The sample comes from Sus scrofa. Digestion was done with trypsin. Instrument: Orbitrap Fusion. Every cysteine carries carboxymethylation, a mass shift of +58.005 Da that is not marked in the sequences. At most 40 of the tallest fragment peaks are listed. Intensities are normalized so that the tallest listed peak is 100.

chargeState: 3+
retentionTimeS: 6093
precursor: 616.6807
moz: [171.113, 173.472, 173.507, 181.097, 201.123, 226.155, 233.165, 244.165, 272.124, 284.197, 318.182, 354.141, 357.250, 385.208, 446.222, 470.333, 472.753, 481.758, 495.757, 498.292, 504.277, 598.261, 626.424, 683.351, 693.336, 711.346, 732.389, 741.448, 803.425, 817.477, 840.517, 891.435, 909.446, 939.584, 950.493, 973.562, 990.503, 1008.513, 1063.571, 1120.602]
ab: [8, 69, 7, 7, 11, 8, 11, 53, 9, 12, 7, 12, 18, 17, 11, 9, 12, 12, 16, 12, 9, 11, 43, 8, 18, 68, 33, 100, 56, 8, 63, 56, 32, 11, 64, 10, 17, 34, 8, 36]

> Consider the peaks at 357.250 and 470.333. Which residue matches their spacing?
A difference of 113.083 is observed; it matches leucine or isoleucine (L/I), residue mass 113.084.

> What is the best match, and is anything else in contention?
ESHPFLPTVVDGVLLPK 99%

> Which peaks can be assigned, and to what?
* 201.12 = internal-TV
* 226.16 = y2-18
* 244.17 = y2
* 272.12 = internal-VDG
* 354.14 = b3
* 357.25 = y3
* 385.21 = internal-DGVL
* 446.22 = b8-18(2+)
* 470.33 = y4
* 495.76 = b9-18(2+)
* 598.26 = b5
* 626.42 = y6
* 683.35 = a6
* 693.34 = b6-18
* 711.35 = b6
* 741.45 = y7
* 840.52 = y8
* 891.44 = b8-18
* 909.45 = b8
* 939.58 = y9
* 990.50 = b9-18
* 1008.51 = b9

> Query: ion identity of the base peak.
The peak at m/z 741.448 comes from y7, that is, the last 7 residues (DGVLLPK), charge 1+.

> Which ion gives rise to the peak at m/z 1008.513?
Ion b9 is the peak at m/z 1008.513: the first 9 residues (ESHPFLPTV), charge 1+.

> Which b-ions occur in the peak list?
b3, b5, b6, b8 and b9.